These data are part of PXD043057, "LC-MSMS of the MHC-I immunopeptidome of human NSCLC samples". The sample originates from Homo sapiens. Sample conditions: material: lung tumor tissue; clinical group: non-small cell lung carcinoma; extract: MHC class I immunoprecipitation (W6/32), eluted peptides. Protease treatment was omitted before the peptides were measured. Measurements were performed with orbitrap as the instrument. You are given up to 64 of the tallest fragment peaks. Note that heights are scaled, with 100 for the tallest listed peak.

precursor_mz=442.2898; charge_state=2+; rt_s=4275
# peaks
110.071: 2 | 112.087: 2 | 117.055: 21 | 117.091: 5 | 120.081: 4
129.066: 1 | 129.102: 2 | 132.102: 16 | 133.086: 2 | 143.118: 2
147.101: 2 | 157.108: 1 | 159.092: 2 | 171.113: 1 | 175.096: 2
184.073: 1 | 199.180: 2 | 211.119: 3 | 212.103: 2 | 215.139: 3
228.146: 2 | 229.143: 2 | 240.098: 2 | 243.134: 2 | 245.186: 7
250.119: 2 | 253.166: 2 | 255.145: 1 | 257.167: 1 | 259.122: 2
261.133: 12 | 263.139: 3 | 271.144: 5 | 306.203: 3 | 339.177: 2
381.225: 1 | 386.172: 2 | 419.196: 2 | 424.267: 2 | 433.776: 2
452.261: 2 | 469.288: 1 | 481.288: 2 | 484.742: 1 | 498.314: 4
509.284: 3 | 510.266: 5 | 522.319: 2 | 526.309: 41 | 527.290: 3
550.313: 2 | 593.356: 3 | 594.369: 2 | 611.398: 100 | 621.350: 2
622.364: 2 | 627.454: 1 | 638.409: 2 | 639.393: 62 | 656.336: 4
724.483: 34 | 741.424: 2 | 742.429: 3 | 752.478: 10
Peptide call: RAAGLGLLL [about even, 60%] or ARLQGLIL [less likely, 20%] or ARAGLGLLL [less likely, 20%]
Different peptides fit this precursor.
Observed mass: 882.565 Da
Assigned peaks for the first candidate: 112.087 -> immonium R-NH3, 132.102 -> y1, 211.119 -> b2-NH3, 228.146 -> b2, 245.186 -> y2, 255.145 -> b6-NH3++, 339.177 -> b4-NH3, 433.776 -> precursor-NH3++, 452.261 -> b5-NH3, 469.288 -> b5, 498.314 -> a6, 509.284 -> b6-NH3, 526.309 -> b6, 611.398 -> a7, 622.364 -> b7-NH3, 639.393 -> b7, 724.483 -> a8, 752.478 -> b8